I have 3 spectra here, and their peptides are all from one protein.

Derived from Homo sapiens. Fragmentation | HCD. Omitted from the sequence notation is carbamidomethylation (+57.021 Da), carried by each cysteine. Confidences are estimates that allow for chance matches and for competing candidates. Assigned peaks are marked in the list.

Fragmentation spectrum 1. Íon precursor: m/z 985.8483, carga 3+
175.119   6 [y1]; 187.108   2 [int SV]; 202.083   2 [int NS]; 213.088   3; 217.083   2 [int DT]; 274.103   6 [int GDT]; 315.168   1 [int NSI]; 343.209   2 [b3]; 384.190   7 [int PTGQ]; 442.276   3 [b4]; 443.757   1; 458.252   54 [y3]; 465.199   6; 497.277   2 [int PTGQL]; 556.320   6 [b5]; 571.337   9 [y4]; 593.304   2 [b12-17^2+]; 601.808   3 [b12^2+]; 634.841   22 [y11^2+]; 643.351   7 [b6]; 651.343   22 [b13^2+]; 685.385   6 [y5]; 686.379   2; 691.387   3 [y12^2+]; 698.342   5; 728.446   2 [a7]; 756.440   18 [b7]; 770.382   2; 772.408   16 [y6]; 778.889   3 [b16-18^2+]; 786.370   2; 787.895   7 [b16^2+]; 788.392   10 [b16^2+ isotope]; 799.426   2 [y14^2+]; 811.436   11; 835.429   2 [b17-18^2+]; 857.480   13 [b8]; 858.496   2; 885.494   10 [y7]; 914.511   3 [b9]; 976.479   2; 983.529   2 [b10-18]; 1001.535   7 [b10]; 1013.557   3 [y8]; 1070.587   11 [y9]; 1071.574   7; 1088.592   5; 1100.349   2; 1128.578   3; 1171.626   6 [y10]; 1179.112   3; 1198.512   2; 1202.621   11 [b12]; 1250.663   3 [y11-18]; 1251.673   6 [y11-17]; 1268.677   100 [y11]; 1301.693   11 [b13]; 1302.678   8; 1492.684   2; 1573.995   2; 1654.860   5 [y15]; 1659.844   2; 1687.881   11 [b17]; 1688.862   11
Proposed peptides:
1) RSVVNSITGSSNVGDTLPTGQLSNIPWR | 0.99

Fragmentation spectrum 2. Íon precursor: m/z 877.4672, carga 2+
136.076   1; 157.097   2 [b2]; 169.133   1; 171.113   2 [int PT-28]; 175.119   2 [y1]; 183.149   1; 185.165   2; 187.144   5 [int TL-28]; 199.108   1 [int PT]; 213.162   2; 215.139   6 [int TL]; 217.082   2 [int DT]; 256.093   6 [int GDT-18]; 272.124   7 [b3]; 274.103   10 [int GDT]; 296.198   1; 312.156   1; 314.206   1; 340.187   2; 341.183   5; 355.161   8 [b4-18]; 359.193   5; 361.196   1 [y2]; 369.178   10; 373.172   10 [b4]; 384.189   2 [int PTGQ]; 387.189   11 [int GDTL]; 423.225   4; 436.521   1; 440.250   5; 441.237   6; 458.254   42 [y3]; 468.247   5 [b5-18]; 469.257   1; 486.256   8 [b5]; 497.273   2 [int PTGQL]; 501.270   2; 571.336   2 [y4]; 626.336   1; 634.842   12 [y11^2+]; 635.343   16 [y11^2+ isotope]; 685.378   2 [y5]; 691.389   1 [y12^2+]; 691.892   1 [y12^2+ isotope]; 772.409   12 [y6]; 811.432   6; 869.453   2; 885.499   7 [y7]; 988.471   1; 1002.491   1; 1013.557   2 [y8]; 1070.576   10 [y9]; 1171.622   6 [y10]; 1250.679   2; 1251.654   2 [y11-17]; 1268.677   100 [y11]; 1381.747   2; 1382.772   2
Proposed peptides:
1) VGDTLPTGQLSNIPWR | 0.99

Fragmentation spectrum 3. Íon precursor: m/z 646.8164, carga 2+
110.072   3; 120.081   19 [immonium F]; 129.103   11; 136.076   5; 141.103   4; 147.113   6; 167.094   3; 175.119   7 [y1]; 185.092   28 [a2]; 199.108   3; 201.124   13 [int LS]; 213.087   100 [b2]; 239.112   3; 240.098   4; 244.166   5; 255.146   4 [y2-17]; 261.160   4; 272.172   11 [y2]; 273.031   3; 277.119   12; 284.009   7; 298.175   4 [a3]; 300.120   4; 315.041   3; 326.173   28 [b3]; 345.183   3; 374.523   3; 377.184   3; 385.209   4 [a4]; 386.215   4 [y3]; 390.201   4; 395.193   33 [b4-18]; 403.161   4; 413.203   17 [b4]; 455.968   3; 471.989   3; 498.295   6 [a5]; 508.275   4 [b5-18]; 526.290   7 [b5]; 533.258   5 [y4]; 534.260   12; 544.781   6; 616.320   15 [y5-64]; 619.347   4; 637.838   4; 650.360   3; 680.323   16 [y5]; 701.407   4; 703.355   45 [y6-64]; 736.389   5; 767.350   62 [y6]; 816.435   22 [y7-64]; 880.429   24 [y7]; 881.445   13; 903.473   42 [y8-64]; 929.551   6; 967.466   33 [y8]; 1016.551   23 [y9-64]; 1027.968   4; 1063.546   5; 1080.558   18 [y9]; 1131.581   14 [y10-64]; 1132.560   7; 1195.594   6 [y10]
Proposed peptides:
1) PDLSLSFM[Oxidation]NPR | 0.99

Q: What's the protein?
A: AP-3 complex subunit mu-1 (AP3M1, Q9Y2T2).

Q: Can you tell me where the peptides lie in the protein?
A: RSVVNSITGSSNVGDTLPTGQLSNIPWR (141-168), VGDTLPTGQLSNIPWR (153-168), PDLSLSFMNPR (216-226).

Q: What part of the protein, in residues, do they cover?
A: 39/418 residues (9%).